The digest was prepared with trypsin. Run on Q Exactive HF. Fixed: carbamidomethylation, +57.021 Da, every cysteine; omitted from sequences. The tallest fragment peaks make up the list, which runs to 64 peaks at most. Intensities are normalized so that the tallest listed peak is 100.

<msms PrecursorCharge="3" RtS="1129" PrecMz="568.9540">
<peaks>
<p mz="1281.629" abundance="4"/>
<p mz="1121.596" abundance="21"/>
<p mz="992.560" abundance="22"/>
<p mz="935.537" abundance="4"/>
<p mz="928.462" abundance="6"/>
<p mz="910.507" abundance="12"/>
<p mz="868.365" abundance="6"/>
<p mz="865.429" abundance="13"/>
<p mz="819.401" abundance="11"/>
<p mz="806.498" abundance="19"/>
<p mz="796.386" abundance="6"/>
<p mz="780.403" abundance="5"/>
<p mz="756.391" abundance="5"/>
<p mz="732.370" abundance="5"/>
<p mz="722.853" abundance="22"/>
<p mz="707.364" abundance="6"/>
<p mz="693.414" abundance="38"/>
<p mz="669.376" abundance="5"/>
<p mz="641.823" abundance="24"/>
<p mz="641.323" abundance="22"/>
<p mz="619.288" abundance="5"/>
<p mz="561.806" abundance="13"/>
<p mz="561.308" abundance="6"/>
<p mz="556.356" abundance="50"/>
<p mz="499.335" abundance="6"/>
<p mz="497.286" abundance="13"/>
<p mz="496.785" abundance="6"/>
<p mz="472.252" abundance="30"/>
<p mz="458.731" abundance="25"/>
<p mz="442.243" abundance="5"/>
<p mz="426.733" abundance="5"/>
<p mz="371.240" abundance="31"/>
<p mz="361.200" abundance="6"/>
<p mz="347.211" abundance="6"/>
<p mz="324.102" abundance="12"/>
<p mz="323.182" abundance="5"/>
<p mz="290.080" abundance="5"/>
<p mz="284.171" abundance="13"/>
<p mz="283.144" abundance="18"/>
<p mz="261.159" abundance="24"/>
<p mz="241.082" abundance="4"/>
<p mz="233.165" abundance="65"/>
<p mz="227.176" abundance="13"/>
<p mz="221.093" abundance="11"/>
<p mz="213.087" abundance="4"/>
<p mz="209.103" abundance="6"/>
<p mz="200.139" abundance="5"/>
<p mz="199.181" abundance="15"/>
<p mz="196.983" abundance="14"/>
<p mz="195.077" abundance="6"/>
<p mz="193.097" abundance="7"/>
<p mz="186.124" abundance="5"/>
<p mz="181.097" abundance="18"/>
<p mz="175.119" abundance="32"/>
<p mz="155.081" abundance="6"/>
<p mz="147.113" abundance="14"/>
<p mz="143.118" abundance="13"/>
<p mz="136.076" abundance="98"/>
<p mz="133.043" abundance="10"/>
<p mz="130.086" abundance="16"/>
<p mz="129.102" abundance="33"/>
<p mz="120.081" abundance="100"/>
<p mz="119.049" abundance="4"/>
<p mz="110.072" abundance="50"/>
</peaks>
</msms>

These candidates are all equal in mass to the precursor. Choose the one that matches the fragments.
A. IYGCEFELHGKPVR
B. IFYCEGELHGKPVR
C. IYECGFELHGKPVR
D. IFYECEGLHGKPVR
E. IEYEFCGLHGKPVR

Option B.

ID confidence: confident, 99%
Peaks accounted for: 120.081 is F immonium | 136.076 is Y immonium | 233.165 is a2 | 556.356 is y5 | 110.072 is H immonium | 693.414 is y6 | 175.119 is y1 | 371.240 is y3 | 261.159 is b2 | 641.823 is y11^2 iso1 | 641.323 is y11^2 | 722.853 is y12^2 | 992.560 is y9 | 1121.596 is y10 | 806.498 is y7 | 324.102 is int. YC | 133.043 is C(cam) immonium | 496.785 is y9^2 | 561.308 is y10^2 | 499.335 is y4 | 796.386 is y13^2 | 347.211 is y6^2 | 290.080 is int. CE | 323.182 is int. HGK | 186.124 is y3^2 | 935.537 is y8 | 1281.629 is y11